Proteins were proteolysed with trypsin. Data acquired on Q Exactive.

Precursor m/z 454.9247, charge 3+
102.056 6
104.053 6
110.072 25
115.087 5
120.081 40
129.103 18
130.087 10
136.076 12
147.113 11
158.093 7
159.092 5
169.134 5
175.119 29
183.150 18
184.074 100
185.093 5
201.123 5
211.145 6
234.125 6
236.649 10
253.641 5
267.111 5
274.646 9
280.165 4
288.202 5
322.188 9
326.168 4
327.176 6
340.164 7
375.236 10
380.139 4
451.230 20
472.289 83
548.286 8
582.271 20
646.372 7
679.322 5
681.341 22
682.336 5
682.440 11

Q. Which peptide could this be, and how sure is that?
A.
1) ALHEMVPLPSLR (prob. 0.99)

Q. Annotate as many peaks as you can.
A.
102.056	immonium E
104.053	immonium M
110.072	immonium H
158.093	y1-NH3
175.119	y1
183.150	internal PL-CO
185.093	internal PS
201.123	internal SL
211.145	internal PL
236.649	y4++
267.111	internal HE
288.202	y2
322.188	b3
375.236	y3
451.230	b4
472.289	y4
582.271	b5
646.372	y11++
681.341	b6